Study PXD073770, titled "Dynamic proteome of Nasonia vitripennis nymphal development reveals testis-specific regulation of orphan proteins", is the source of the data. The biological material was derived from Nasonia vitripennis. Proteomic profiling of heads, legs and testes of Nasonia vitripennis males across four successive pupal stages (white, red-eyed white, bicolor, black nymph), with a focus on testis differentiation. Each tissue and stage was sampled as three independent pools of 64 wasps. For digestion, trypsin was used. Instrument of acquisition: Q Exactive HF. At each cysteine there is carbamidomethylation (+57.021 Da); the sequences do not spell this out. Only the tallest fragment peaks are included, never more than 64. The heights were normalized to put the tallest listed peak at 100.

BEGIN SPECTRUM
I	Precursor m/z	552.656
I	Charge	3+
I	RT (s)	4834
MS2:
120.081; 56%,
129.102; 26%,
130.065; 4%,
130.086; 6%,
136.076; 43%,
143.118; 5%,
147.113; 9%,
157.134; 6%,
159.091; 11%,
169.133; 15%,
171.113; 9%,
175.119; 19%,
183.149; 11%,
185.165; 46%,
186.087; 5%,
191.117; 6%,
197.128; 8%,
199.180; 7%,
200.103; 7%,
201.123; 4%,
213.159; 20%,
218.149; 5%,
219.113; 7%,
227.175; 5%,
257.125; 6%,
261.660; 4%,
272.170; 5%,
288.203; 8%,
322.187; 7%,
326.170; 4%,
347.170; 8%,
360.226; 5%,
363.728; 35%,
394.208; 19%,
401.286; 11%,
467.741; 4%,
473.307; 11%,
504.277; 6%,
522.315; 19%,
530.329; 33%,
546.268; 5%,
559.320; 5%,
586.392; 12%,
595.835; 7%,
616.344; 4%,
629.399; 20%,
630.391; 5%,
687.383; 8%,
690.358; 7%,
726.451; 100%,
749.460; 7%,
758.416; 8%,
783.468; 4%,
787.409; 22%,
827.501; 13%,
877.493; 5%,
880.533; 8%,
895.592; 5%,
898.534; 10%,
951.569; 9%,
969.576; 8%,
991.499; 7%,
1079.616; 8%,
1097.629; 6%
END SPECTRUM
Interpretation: LVFAQGAAATPVELLR
Chance of being right: 99%
Elemental formula: C76H126N20O21 | Bonds covered: 13 of 15 | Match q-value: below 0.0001 | Protein: Acetyl-CoA hydrolase (A0A7M7QU47) | Observed mass: 1654.946 Da | Residues the ladder does not order: L1-V2, A4-Q5
Peak annotations: {"y6": 726.451, "imm. F": 120.081, "a2": 185.165, "y6++": 363.728, "y4": 530.329, "b2": 213.159, "y5": 629.399, "y1": 175.119, "PV-CO internal": 169.133, "y7": 827.501, "y3": 401.286, "y8": 898.534, "y9-H2O": 951.569, "y2": 288.203, "PV internal": 197.128, "y9": 969.576, "b7": 687.383, "y11-H2O": 1079.616, "b8": 758.416, "FAQ internal": 347.170, "LL-CO internal": 199.180, "AQ internal": 200.103, "FA internal": 219.113, "y11": 1097.629, "AQG internal": 257.125, "FA-CO internal": 191.117, "QG internal": 186.087, "LL internal": 227.175, "b5": 559.320, "b3": 360.226, "PVE internal": 326.170, "b6": 616.344}